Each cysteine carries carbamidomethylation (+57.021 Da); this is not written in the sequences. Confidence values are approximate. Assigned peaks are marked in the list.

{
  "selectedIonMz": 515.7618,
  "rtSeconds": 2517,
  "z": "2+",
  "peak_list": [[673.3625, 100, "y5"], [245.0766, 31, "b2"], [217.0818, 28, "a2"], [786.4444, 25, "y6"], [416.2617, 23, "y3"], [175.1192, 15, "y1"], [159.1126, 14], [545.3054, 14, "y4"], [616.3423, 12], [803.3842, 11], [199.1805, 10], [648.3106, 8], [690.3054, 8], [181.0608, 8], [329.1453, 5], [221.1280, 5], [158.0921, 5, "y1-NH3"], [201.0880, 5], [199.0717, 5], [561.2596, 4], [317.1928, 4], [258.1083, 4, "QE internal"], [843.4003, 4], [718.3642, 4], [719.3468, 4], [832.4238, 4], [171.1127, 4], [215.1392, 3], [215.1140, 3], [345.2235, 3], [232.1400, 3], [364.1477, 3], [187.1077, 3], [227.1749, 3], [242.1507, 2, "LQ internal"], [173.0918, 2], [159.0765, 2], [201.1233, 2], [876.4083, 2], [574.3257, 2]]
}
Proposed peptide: DELQEQLR
How sure: 0.98
Competing matches: none in contention
PTMs: none; Molecular formula: C42H71N13O17; Theoretical neutral mass: 1029.5091 Da; Precursor mass error: -0.0 ppm; Matched intensity: 62%; Bond coverage: 5 of 7; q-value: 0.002; Precursor neutral mass: 1029.509 Da; Order not fixed by the main ion series: D1-E2, Q6-L7

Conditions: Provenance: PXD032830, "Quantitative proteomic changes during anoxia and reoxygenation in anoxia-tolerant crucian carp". Enzyme: trypsin. Data acquired on Q Exactive.